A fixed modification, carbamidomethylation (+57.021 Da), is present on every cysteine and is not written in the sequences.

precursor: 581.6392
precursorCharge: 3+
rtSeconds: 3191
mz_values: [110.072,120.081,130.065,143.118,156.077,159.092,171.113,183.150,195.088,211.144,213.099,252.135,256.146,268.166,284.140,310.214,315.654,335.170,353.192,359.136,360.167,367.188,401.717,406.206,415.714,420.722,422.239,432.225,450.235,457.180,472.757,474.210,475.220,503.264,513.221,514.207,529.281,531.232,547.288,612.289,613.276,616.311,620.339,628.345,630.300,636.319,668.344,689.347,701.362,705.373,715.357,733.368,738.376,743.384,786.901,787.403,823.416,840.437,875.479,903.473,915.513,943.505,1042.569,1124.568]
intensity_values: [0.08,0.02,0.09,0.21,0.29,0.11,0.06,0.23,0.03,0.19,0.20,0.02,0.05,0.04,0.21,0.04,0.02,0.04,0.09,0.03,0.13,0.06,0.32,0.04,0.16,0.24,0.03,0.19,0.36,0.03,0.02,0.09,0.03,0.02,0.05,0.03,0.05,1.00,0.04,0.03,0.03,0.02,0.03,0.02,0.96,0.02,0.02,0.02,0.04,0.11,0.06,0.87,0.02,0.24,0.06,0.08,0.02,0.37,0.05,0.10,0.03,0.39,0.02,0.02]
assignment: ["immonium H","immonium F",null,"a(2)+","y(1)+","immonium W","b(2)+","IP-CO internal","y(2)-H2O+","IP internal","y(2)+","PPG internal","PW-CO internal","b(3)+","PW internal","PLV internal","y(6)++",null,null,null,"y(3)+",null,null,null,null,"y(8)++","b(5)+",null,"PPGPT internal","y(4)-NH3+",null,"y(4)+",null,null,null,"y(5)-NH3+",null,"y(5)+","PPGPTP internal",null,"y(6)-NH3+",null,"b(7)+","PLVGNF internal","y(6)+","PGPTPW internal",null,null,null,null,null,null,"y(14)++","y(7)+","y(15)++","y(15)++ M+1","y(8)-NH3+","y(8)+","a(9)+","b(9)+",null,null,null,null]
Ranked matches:
#1 GIPPGPTPWPLVGNFGH, 99%
Modifications: none | Elemental formula: C84H119N21O20 | Theoretical neutral mass: 1741.8940 Da | Precursor mass error: +1.0 ppm | Cleavages seen: 12 of 16 | Source protein: Cytochrome P450 2U1 (CYP2U1, Q7Z449)

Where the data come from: Taxon: Homo sapiens. Fragmentation was done with HCD.